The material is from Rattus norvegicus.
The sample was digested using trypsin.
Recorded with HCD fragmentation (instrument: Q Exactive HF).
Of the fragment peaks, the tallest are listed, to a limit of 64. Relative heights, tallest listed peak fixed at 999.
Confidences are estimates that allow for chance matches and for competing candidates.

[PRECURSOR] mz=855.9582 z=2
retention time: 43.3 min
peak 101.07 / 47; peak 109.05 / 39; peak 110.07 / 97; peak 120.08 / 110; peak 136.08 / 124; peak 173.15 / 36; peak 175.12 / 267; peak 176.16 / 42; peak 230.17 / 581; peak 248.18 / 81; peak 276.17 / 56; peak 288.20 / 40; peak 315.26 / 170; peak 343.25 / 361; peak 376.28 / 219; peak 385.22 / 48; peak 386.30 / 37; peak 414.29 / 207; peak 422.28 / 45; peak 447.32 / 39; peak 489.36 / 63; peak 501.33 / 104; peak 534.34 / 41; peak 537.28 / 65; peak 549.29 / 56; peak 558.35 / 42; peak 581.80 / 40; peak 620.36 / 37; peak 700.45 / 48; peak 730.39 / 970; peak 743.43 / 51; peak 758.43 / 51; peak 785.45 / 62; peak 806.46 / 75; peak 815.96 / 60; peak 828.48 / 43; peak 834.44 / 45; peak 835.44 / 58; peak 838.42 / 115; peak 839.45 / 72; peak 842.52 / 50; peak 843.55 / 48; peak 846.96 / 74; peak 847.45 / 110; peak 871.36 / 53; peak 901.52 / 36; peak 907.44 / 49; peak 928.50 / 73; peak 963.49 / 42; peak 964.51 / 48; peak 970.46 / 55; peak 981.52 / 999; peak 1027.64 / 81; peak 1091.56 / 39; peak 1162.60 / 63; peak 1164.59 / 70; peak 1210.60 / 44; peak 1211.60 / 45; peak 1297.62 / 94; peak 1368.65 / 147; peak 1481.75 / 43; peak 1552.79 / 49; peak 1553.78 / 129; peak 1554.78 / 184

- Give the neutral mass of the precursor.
  M = (m/z − 1.00728) × 2 = 1709.902 Da.

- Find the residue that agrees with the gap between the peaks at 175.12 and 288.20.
  Gap: 113.08 | Match: leucine or isoleucine (L/I) | Residue mass: 113.08

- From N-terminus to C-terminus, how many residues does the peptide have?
  Peptide length = 14 residues.

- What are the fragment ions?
  120.08: imm(F), 136.08: imm(Y), 175.12: y1, 230.17: cleaved tag, 288.20: y2, 315.26: a1, 343.25: b1, 385.22: y3-NH3, 386.30: a2, 414.29: b2, 501.33: b3, 558.35: b4, 620.36: y5, 730.39: b6, 846.96: parent-H2O++, 847.45: parent-NH3++, 928.50: b8, 981.52: y8, 1091.56: b9, 1162.60: b10, 1210.60: y11, 1211.60: y11 isotope, 1297.62: y12, 1368.65: y13

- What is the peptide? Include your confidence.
  [TMT6plex]-LASGGDPTYAFNIR (prob. 0.99)

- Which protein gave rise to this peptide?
  HECT domain E3 ubiquitin protein ligase 4 (Hectd4, A0A8I5ZZM0), residues 4136 to 4149; it is shared, with other genes numbering 1.

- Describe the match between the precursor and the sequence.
  A theoretical m/z of 855.9543 puts the error at +4.6 ppm.